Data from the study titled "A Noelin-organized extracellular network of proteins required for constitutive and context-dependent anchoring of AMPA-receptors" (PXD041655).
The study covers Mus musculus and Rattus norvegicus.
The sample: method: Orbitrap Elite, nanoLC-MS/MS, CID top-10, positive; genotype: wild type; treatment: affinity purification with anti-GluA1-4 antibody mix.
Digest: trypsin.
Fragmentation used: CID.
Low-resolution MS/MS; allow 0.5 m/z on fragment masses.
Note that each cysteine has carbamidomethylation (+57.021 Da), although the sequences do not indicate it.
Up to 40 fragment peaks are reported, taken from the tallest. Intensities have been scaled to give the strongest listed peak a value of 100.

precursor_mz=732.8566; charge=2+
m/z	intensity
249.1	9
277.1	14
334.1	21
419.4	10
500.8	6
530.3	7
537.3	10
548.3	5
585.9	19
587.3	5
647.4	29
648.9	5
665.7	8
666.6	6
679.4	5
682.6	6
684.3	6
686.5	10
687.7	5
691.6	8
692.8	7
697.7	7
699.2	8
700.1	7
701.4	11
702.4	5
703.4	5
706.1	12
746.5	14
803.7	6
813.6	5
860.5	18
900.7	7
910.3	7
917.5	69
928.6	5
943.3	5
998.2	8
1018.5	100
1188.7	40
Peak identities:
m/z 647.4: y5
m/z 746.5: y6 +V
m/z 860.5: y7 +N
m/z 917.5: y8 +G
m/z 1018.5: y9 +T
m/z 1188.7: y11 +GL
m/z 277.1: b2 +FE
m/z 334.1: b3 +G
m/z 548.3: b5 +LT
m/z 500.8: y9-18^2
m/z 585.9: y11-18^2
m/z 530.3: b5-18
m/z 587.3: b6-18
m/z 701.4: b7-18
m/z 928.6: b9-18
m/z 249.1: a2
m/z 419.4: a4
Best hit: FEGLTGNVQFNE(-18.01)K
Certainty: speculative
Alternatives: nothing close
Observed mass: 1463.699 Da